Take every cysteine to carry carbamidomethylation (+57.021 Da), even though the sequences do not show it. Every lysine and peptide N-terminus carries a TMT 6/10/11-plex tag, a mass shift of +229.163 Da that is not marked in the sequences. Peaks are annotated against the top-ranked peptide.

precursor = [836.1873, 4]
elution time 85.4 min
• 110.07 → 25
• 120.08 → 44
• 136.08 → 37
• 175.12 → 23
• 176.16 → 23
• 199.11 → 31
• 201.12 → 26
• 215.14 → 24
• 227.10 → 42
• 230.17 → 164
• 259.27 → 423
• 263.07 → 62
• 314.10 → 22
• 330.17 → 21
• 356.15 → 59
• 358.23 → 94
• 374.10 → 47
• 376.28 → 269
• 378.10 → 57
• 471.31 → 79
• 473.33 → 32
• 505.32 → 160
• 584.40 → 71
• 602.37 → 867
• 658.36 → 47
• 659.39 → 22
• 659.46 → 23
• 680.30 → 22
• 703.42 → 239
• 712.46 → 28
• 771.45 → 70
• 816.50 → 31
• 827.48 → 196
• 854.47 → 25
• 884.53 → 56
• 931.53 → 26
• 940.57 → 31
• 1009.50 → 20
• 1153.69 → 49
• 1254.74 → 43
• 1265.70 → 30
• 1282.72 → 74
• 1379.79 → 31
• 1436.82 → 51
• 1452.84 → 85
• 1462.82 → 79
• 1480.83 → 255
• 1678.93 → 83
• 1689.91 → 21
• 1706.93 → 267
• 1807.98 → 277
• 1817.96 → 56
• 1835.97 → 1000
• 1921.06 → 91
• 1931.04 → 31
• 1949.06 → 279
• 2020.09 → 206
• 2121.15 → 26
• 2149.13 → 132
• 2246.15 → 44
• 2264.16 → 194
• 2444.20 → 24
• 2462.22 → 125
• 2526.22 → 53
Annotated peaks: 376.28 [y1 +K] | 505.32 [y2 +E] | 602.37 [y3 +P] | 703.42 [y4 +T] | 816.50 [y5 +L] | 931.53 [y6 +D] | 358.23 [b1 +Q] | 471.31 [b2 +L] | 584.40 [b3 +L] | 712.46 [b4 +Q] | 827.48 [b5 +D] | 940.57 [b6 +L] | 1153.69 [b8 +GR] | 1282.72 [b9 +E] | 1379.79 [b10 +P] | 1480.83 [b11 +T] | 1706.93 [b13 +PE] | 1835.97 [b14 +E] | 1949.06 [b15 +I] | 2020.09 [b16 +A] | 2149.13 [b17 +E] | 2264.16 [b18 +D] | 2526.22 [b20 +M[Oxidation]D] | 1265.70 [b9-NH3] | 1462.82 [b11-H2O] | 1689.91 [b13-NH3] | 1817.96 [b14-H2O] | 1931.04 [b15-H2O] | 2246.15 [b18-H2O] | 2462.22 [b20-CH4SO] | 1254.74 [a9] | 1452.84 [a11] | 1678.93 [a13] | 1807.98 [a14] | 1921.06 [a15] | 2121.15 [a17] | 199.11 [PT internal] | 215.14 [LT internal] | 227.10 [EP internal] | 263.07 [DM[Oxidation] internal] | 330.17 [DLT internal] | 356.15 [PEE internal] | 378.10 [DM[Oxidation]D internal] | 230.17 [whole tag]
ID: QLLQDLGREPTPEEIAEDM[Oxidation]DLTPEK (99%)
Elemental formula: C138[13C]8H239N33[15N]2O51S
Share of listed intensity explained: 85%
Bonds covered: 22 of 24
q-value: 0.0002
Organism: Bacillus subtilis
Neutral mass: 3340.720 Da
Residues the ladder does not order: G7-R8, P12-E13

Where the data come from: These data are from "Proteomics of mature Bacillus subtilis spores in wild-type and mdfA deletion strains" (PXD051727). In terms of species, the sample is from Bacillus subtilis PY79. The sample: strain: PY79; material: mature spores; extract: high pH reversed-phase peptide fraction; fraction: 2. The digestion used trypsin. The peptides were measured on Orbitrap Fusion.